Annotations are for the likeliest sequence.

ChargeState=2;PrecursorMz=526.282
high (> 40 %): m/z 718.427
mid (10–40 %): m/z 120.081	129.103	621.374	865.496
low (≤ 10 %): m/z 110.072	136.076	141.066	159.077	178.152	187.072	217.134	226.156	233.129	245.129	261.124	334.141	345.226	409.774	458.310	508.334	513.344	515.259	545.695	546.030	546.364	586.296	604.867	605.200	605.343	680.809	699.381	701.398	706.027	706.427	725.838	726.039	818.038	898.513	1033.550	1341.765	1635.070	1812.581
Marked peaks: 345.226 y3; 458.310 y4; 621.374 y5; 718.427 y6; 865.496 y7; 187.072 b2; 334.141 b3; 701.398 y6-NH3; 159.077 a2; 217.134 int. FP-CO; 233.129 int. PY-CO; 245.129 int. FP; 261.124 int. PY; 120.081 Imm-F; 136.076 Imm-Y
Likeliest peptide: GEFPYLGRL
Confidence: 0.99
Modified residues: none | Formula: C50H74N12O13 | Monoisotopic mass: 1050.5498 Da | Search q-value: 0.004 | Protein: Membrane-associated guanylate kinase, WW and PDZ domain-containing protein 3 (MAGI3, Q5TCQ9) | Protein positions: 40-48 | Precursor neutral mass: 1050.549 Da

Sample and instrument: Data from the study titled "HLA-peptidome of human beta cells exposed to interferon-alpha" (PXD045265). Biological source: Homo sapiens. Conditions of this sample: strain: ECN90 beta-cell line; material: pancreatic beta cells; treatment: interferon-alpha; fraction: even HPLC fractions pool. Prep note: protease digestion skipped. Instrument = Q Exactive HF.